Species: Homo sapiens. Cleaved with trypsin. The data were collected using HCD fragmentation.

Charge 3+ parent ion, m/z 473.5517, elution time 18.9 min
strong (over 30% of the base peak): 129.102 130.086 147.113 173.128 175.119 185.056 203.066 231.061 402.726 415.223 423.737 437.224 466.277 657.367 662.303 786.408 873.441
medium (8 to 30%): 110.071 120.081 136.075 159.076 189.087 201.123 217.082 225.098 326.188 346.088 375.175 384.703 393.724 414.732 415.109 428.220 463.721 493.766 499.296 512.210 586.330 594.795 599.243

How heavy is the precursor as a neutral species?
1417.633 Da, found by subtracting 1.00728 from the m/z and multiplying the difference by 3.

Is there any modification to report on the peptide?
No, there is none to report.

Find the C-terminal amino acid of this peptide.
K = lysine.

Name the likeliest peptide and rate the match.
DDDSLSEASHSKK
How sure: 99%

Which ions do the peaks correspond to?
y1 147.113
y4 499.296
y5 586.330
y6 657.367
y7 786.408
y8 873.441
y8(2+) 437.224
y9(2+) 493.766
y11(2+) 594.795
b2 231.061
b3 346.088
y1-18 129.102
y1-17 130.086
y7-18(2+) 384.703
y8-18(2+) 428.220
b4-18 415.109
a2 203.066
internal AS 159.076
internal SL-28 173.128
internal SE-28 189.087
internal SL 201.123
internal SE 217.082
internal SH 225.098
immonium H 110.071

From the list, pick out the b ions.
b2 and b3.